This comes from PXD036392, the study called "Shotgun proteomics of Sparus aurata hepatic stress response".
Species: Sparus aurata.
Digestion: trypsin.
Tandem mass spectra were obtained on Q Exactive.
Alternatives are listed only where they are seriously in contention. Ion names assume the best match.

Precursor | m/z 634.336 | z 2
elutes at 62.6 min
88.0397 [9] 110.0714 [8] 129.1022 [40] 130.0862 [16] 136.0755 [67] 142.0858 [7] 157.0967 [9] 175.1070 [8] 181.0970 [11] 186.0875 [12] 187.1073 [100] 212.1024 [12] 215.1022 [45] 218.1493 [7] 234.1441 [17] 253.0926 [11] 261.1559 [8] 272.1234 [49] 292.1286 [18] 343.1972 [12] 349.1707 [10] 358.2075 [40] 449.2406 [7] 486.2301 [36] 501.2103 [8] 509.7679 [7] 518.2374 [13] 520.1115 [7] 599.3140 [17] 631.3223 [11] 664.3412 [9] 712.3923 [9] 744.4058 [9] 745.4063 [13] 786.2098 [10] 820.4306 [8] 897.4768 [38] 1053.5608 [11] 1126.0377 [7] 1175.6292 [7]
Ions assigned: 234.1441 -> y2 | 349.1707 -> y3 | 486.2301 -> y4 | 599.3140 -> y5 | 712.3923 -> y6 | 897.4768 -> y8 | 449.2406 -> y8 2+ | 1053.5608 -> y10 | 215.1022 -> b2 | 272.1234 -> b3 | 129.1022 -> y1-H2O | 130.0862 -> y1-NH3 | 88.0397 -> a1 | 187.1073 -> a2 | 157.0967 -> internal VG | 186.0875 -> internal GQ | 253.0926 -> internal HD | 110.0714 -> immonium H
Candidate peptides:
1) DVGVGQLLHDSK (confident, 99%)
Modifications: none
Elemental formula: C54H90N16O19
Calculated mass: 1266.6568 Da
Backbone bonds with an ion: 8 of 11
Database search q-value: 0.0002
Source protein: Cytosolic non-specific dipeptidase (CNDP2, A0A671W6L7)
Observed mass: 1266.657 Da
Likely interfering peptide: DDYQLIC(+57.02)PNK/2 at m/z 633.29, with 261.1559 -> y2 | 358.2075 -> y3 | 518.2374 -> y4 | 631.3223 -> y5 | 744.4058 -> y6